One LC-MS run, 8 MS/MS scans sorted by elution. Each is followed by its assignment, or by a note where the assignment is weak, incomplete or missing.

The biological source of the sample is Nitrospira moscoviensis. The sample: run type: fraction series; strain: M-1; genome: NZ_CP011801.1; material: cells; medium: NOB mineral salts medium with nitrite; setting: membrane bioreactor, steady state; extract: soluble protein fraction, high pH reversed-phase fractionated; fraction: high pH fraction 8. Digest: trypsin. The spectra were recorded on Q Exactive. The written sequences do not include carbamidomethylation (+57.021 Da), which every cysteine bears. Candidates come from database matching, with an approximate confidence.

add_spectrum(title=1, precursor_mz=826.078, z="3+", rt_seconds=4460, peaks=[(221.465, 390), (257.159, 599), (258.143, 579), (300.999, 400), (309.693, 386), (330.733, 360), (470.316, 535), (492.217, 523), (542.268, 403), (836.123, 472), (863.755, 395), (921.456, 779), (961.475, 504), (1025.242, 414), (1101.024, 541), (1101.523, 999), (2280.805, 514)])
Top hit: RGYDAVAIDVGDRLPQDLMDQK picked at isotope +1 (prob. 60%)
Fragment assignments:
ion	m/z
b(4)	492.22
b(9)	961.48
b(17)^2	921.46
b(20)^2	1101.02
y(2)-H2O	257.16
y(2)-NH3	258.14
b(20)^2 iso1	1101.52

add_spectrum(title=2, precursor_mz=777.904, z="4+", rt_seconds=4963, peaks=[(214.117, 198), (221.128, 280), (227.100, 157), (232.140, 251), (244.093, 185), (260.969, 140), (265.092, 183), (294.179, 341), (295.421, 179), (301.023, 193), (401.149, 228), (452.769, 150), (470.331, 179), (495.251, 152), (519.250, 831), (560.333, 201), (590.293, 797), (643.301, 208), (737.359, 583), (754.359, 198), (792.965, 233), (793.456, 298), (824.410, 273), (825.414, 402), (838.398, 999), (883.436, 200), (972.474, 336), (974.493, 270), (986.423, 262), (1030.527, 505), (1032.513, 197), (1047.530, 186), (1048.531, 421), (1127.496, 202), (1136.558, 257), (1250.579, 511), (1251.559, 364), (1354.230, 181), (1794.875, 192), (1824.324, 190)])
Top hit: VNGQIVDLSKPLHEDATLEPITFASAEGR picked at isotope +1 (prob. 90%)
Modified residues: none
Matched intensity: 39%
Bonds covered: 7 of 28
Protein: Threonine--tRNA ligase (thrS, A0A0K2G831)
Stretches of unproven order: V1-N2, G3-E19, P20-I21, S25-E27, G28-R29
Fragment assignments:
ion	m/z
y(2)	232.14
y(5)	519.25
y(6)	590.29
y(7)	737.36
y(8)	838.40
y(10)	1048.53
b(2)	214.12
b(19)^2	1030.53
b(5)-NH3	495.25

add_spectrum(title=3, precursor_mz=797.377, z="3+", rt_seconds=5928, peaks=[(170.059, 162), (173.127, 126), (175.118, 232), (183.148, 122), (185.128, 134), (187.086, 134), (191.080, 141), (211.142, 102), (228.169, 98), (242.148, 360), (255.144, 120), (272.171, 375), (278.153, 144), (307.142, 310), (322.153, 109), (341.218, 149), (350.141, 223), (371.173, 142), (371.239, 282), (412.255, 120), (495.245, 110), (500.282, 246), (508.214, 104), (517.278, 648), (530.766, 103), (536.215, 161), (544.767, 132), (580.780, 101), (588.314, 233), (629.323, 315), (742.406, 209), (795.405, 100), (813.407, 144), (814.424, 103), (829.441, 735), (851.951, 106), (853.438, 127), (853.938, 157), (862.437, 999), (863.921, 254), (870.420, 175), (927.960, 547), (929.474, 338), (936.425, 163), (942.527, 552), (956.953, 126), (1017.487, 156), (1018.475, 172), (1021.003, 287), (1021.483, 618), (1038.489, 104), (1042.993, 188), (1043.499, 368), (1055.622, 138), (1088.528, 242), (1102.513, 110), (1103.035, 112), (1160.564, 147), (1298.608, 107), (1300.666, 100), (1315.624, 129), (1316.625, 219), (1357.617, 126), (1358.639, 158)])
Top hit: ADYWMPLRPESDGALFLGAMK and a sodium ion in place of a proton (+21.982 Da), position not fixed by the fragments (prob. 40%)
Fragment assignments:
ion	m/z
y(2)	278.15
y(13)	1357.62
y(16)^2	862.44
y(17)^2	927.96
y(18)^2	1021.00
b(3)	350.14
b(4)	536.22
b(16)^2	936.43
b(18)^2	1021.48
y(16)-H2O^2	853.44
y(16)-NH3^2	853.94
int(GAL)	242.15

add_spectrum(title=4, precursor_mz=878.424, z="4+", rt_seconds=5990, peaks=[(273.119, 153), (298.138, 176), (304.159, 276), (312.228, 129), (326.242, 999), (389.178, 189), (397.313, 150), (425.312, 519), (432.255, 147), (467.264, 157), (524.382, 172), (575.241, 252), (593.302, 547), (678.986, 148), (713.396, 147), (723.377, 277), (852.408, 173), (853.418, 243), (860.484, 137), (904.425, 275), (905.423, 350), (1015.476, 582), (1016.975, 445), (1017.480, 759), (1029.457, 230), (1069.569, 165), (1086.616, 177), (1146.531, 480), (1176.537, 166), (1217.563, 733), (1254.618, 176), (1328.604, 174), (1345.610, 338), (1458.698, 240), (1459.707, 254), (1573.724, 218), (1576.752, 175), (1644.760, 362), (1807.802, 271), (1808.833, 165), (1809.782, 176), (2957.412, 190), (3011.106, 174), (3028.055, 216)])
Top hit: VLLVVNTASFCGNTPQYADLQAMYEQYKER picked at isotope +2 (prob. 90%)
Modified residues: only the fixed ones
Matched intensity: 71%
Bonds covered: 16 of 29
Protein: Glutathione peroxidase (gpo, A0A0K2GAD2)
Stretches of unproven order: V1-L3, N6-T14, P15-Q16, Q26-Y27, E29-R30
Fragment assignments:
ion	m/z
y(2)	304.16
y(3)	432.26
y(5)	723.38
y(6)	852.41
y(7)	1015.48
y(8)	1146.53
y(9)	1217.56
y(10)	1345.61
y(11)	1458.70
y(12)	1573.72
y(13)	1644.76
y(14)	1807.80
y(14)^2	904.43
y(16)^2	1016.98
b(3)	326.24
b(4)	425.31
b(5)	524.38
y(10)-NH3	1328.60
b(14)-NH3	1459.71
a(4)	397.31
int(GNT)	273.12
int(LVV)	312.23
int(PQY)	389.18
int(PQYAD)	575.24
y(6) iso1	853.42
y(16)^2 iso1	1017.48

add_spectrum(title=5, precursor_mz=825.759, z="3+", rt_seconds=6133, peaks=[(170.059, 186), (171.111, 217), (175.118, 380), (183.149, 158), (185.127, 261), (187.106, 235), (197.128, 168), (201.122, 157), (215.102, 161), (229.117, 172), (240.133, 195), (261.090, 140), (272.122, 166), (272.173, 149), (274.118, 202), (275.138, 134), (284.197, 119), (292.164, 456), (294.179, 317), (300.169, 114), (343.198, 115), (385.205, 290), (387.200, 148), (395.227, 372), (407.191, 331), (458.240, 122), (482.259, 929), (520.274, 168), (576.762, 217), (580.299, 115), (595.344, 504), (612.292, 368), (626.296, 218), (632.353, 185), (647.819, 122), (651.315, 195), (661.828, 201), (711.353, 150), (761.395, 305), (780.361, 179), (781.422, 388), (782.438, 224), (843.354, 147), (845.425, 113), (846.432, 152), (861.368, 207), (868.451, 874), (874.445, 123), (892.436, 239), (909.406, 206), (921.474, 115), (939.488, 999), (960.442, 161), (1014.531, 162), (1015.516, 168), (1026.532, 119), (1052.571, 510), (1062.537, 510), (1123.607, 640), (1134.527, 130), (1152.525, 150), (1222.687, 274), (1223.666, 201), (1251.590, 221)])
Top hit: YKDLMEEKDVVALASWLSTFK picked at isotope +2 (prob. 99%)
Modified residues: none
Matched intensity: 68%
Bonds covered: 17 of 20
Protein: Putative Monoheme cytochrome c (NITMOv2_0733, A0A0K2G8I5)
Stretches of unproven order: Y1-K2, K8-D9, F20-K21
Fragment assignments:
ion	m/z
y(2)	294.18
y(3)	395.23
y(4)	482.26
y(5)	595.34
y(6)	781.42
y(7)	868.45
y(8)	939.49
y(9)	1052.57
y(10)	1123.61
y(11)	1222.69
b(2)	292.16
b(3)	407.19
b(4)	520.27
b(5)	651.32
b(6)	780.36
b(7)	909.41
b(9)	1152.53
b(9)^2	576.76
b(10)	1251.59
b(10)^2	626.30
b(12)^2	711.35
y(8)-H2O	921.47
b(2)-NH3	275.14
int(VA)	171.11
int(AL)	185.13
int(DV-CO)	187.11
int(LS)	201.12
int(DV)	215.10
int(DL)	229.12
int(ME)	261.09
int(WL-CO)	272.17
int(SW)	274.12
int(VAL)	284.20
int(WL)	300.17
int(KDV)	343.20
int(DVVA)	385.21
int(SWL)	387.20
int(LASW)	458.24

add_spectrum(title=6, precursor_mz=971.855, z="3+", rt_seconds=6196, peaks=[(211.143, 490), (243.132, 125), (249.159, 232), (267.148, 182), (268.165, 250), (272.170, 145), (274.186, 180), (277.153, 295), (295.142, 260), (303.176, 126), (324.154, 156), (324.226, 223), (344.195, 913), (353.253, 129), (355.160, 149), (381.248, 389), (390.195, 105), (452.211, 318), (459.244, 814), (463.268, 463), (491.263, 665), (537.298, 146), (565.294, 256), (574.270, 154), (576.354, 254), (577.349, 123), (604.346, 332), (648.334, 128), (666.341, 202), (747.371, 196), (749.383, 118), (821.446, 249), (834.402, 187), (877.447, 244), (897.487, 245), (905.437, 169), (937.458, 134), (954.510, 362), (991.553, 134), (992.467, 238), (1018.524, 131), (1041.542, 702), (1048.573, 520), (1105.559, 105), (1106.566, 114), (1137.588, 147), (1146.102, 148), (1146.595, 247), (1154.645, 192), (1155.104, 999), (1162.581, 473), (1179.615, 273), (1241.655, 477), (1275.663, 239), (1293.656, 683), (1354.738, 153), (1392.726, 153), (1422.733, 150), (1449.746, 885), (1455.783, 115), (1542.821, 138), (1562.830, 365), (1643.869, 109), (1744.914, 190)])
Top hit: PVFFLPPEQLTTSTLSISGPLLDHFR picked at isotope +1 (prob. 99%)
Modified residues: none
Matched intensity: 52%
Bonds covered: 14 of 25
Protein: Ribosomal RNA small subunit methyltransferase E (NITMOv2_2478, A0A0K2GD58)
Stretches of unproven order: P1-F3, P6-L10, S16-I17, P20-L22, H24-R26
Fragment assignments:
ion	m/z
y(3)	459.24
y(4)	574.27
y(7)	897.49
y(8)	954.51
y(9)	1041.54
y(11)	1241.66
y(12)	1354.74
y(13)	1455.78
y(14)	1542.82
y(15)	1643.87
y(16)	1744.91
y(21)^2	1155.10
b(3)	344.20
b(4)	491.26
b(5)	604.35
y(21)-H2O^2	1146.10
y(21)-NH3^2	1146.60
a(4)	463.27
a(5)	576.35
int(GPL)	268.17
int(PPE)	324.15
int(PLL)	324.23
int(PEQ)	355.16
int(GPLL)	381.25
int(PPEQ)	452.21
int(PPEQL)	565.29
int(PPEQLT)	666.34

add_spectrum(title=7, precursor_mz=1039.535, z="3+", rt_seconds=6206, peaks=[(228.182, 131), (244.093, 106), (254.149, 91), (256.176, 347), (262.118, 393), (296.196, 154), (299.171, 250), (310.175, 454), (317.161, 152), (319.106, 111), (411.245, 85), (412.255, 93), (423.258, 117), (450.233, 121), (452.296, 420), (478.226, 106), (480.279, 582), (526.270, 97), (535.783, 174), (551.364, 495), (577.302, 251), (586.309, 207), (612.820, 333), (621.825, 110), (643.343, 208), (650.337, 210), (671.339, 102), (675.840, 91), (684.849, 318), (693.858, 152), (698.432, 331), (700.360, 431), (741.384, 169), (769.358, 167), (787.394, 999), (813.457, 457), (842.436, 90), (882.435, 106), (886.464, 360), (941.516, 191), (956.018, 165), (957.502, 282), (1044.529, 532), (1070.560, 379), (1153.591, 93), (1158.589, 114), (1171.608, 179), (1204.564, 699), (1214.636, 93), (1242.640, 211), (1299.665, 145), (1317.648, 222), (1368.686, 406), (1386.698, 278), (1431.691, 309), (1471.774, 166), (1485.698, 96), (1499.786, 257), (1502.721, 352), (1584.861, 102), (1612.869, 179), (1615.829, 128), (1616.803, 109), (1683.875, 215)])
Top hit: RVPVVFDQETAGSLLANLCSAVSGYGLYK picked at isotope +2 (prob. 99%)
Modified residues: only the fixed ones
Matched intensity: 84%
Bonds covered: 25 of 28
Protein: Peptidase U62 (pmbA, A0A0K2GA68)
Stretches of unproven order: R1-V2, P3-V4, Y28-K29
Fragment assignments:
ion	m/z
y(2)	310.18
y(3)	423.26
y(4)	480.28
y(5)	643.34
y(6)	700.36
y(7)	787.39
y(8)	886.46
y(9)	957.50
y(10)	1044.53
y(11)	1204.56
y(12)	1317.65
y(13)	1431.69
y(14)	1502.72
b(2)	256.18
b(4)	452.30
b(5)	551.36
b(6)	698.43
b(7)	813.46
b(8)	941.52
b(9)	1070.56
b(9)^2	535.78
b(10)	1171.61
b(10)^2	586.31
b(11)	1242.64
b(11)^2	621.83
b(12)	1299.67
b(12)^2	650.34
b(13)	1386.70
b(13)^2	693.86
b(14)	1499.79
b(15)	1612.87
b(18)^2	956.02
y(14)-NH3	1485.70
b(10)-H2O	1153.59
b(10)-H2O^2	577.30
b(11)-H2O^2	612.82
b(13)-H2O	1368.69
b(13)-H2O^2	684.85
b(14)-H2O^2	741.38
a(2)	228.18
a(15)	1584.86
int(DQ)	244.09
int(VPV)	296.20
int(LAN)	299.17
int(CSA)	319.11
int(LLAN)	412.26

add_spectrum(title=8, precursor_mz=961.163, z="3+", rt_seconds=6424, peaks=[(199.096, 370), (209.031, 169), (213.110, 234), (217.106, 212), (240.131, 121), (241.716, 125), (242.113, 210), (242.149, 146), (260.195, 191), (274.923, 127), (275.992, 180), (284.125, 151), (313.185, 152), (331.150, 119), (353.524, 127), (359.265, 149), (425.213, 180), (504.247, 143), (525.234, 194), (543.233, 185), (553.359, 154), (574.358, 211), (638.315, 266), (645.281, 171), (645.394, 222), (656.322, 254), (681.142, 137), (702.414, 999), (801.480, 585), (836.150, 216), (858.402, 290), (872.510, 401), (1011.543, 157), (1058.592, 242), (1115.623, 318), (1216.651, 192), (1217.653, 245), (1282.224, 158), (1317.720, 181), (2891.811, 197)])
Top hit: SATEATLMAIQFLDATTGWAVGAGGTVLK picked at isotope +1 (prob. 90%)
Modified residues: none
Matched intensity: 59%
Bonds covered: 11 of 28
Protein: Photosynthesis system II assembly factor Ycf48/Hcf136-like domain-containing protein (NITMOv2_2479, A0A0K2GE69)
Stretches of unproven order: S1-A15, G24-T26, L28-K29
Fragment assignments:
ion	m/z
y(2)	260.20
y(3)	359.27
y(6)	574.36
y(7)	645.39
y(8)	702.41
y(9)	801.48
y(10)	872.51
y(11)	1058.59
y(12)	1115.62
y(13)	1216.65
y(14)	1317.72
b(3)-H2O	242.11
b(6)-H2O	543.23
b(7)-H2O	656.32
b(9)-H2O	858.40
int(IQ)	242.15
int(AIQ)	313.19
int(QFLD)	504.25
y(13) iso1	1217.65